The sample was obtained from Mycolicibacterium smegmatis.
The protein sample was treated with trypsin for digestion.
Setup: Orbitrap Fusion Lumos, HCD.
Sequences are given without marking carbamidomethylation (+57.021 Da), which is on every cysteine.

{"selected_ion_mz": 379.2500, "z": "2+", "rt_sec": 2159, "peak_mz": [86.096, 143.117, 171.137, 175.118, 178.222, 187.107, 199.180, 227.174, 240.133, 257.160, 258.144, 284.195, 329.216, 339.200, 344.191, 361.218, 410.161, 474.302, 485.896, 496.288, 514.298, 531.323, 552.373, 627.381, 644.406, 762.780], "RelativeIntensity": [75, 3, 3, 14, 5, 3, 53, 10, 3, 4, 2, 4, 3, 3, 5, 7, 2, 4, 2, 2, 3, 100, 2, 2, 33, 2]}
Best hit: ILGLSVR
Estimated probability: 95%
Could also be: n/a
Error: -0.4 ppm
Matched intensity: 92%
Cleavages seen: 5 of 6
Protein match: RDD domain containing protein (MSMEI_3171, I7GAU2)
Protein's organism: Mycolicibacterium smegmatis
Neutral mass: 756.485 Da
Peak labels: 175.118 = y1; 361.218 = y3; 474.302 = y4; 531.323 = y5; 644.406 = y6; 227.174 = b2; 284.195 = b3; 257.160 = y2-NH3; 344.191 = y3-NH3; 514.298 = y5-NH3; 627.381 = y6-NH3; 199.180 = a2; 187.107 = internal-SV; 240.133 = internal-GLS-H2O; 258.144 = internal-GLS; 86.096 = imm. L/I